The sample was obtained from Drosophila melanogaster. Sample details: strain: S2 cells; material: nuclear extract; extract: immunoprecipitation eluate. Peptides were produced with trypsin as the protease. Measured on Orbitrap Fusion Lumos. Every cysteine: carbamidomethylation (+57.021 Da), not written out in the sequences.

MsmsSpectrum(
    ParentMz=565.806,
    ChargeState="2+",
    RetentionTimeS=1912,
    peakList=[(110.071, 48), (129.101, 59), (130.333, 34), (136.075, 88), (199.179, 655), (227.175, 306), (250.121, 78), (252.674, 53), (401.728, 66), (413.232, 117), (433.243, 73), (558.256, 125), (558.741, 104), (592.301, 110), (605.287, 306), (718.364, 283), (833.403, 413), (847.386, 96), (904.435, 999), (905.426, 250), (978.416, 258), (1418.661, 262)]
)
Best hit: LLADLGDAQSK
Assignment confidence: very high
Runners-up: n/a
Formula: C48H83N13O18; Monoisotopic mass: 1129.5979 Da; Bonds covered: 5 of 10; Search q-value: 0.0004; Source protein: GH26007p (Ostm1, Q95SH7); Residues whose order the peaks leave open: G6-D7, A8-K11
Peak identities:
y1-H2O	129.101
a2	199.179
b2	227.175
b4	413.232
y4	433.243
y6	605.287
y7	718.364
y8	833.403
y9	904.435